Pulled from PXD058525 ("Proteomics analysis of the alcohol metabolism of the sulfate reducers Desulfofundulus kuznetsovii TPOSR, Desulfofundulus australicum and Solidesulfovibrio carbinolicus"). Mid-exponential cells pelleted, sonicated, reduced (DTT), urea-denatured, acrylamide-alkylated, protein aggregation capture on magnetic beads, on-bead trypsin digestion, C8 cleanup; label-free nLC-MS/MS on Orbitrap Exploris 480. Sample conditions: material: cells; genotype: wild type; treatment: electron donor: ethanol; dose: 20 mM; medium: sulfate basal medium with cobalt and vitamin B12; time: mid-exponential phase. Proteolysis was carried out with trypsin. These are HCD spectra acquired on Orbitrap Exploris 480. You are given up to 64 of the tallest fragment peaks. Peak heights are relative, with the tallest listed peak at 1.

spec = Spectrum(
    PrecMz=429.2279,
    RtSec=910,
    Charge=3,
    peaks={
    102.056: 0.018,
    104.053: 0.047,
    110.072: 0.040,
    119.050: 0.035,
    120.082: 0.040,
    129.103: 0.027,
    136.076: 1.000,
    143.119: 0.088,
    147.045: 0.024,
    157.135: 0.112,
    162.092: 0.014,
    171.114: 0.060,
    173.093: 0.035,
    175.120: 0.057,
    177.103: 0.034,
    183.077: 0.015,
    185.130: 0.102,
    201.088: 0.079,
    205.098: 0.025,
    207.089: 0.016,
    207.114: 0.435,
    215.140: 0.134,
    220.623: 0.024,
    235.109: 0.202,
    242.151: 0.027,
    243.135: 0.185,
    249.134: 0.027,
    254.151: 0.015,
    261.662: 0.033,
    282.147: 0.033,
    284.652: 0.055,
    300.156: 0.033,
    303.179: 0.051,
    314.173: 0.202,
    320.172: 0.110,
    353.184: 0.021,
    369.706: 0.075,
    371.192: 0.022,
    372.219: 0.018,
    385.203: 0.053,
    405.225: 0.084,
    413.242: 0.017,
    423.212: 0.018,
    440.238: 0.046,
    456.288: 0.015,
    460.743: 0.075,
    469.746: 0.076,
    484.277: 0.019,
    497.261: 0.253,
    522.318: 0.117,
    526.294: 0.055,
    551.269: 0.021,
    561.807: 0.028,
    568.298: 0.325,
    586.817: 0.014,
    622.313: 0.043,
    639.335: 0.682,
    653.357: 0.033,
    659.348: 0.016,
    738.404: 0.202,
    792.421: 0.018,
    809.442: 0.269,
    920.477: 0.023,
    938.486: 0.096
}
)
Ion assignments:
175.120	y1
303.179	y2
440.238	y3
220.623	y3(2+)
497.261	y4
249.134	y4(2+)
568.298	y5
284.652	y5(2+)
639.335	y6
320.172	y6(2+)
738.404	y7
369.706	y7(2+)
809.442	y8
405.225	y8(2+)
938.486	y9
469.746	y9(2+)
526.294	y10(2+)
561.807	y11(2+)
235.109	b2
423.212	y3-17
551.269	y5-17
622.313	y6-17
792.421	y8-17
920.477	y9-18
460.743	y9-18(2+)
207.114	a2
143.119	int. AV-28
157.135	int. AL-28
171.114	int. AV
173.093	int. EA-28
183.077	int. EA-18
185.130	int. AL
201.088	int. EA
215.140	int. LE-28
242.151	int. AVA
243.135	int. LE
282.147	int. EAV-18
300.156	int. EAV
314.173	int. ALE
371.192	int. EAVA
413.242	int. LEAV
102.056	immonium E
110.072	immonium H
136.076	immonium Y
Rank 1: YALEAVAAGHQR 0.99
Modified residues: none
Formula: C56H88N18O17
Calculated monoisotopic mass: 1284.6575 Da
Error: +3.4 ppm
Matched intensity: 90%
Cleavages seen: 11 of 11
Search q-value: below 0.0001
Source protein: Isoleucine--tRNA ligase (ileS, A0A4P6HQX8)
Location: 694-705
Observed mass: 1284.662 Da
Residues the ladder does not order: none